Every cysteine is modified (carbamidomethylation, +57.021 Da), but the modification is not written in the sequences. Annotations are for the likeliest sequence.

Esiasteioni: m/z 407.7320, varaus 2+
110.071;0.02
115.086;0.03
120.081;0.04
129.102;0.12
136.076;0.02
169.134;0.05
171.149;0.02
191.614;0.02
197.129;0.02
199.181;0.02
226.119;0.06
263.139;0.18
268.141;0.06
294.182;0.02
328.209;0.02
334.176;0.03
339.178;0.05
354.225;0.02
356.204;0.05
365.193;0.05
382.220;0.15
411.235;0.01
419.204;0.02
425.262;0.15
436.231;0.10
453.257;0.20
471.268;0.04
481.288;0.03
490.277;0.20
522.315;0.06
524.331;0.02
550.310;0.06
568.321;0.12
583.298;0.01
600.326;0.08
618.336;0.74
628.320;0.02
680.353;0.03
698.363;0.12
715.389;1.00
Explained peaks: y2 +PF (263.139), y3 +A (334.176), y4 +R (490.277), y5 +Q (618.336), y6 +P (715.389), b2 +VP (197.129), b4 +QR (481.288), y6-NH3 (698.363), a2 (169.134), internal-PQ (226.119), internal-QRA (356.204), internal-PQR (382.220), internal-PQRA (453.257), internal-PQRAP (550.310), Imm-F (120.081)
Peptide: VPQRAPF, very strong, 99%
Calculated mass: 813.4497 Da; Error: -0.3 ppm; Organism: Caenorhabditis elegans; Measured neutral mass: 813.449 Da

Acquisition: Origin (species): Caenorhabditis elegans. The sample: strain: syp-4::ha(ie29); gfp::cosa-1(meIs8); genotype: HA-tagged SYP-4, GFP-tagged COSA-1; material: meiotic nuclei from germline; time: young adult (48 hours after L1); medium: peptone-enriched nematode growth medium with E. coli OP50; treatment: bait: anti-HA antibody (SYP-4::HA); extract: anti-HA immunoprecipitation, in-gel digestion. Proteins were digested with chymotrypsin.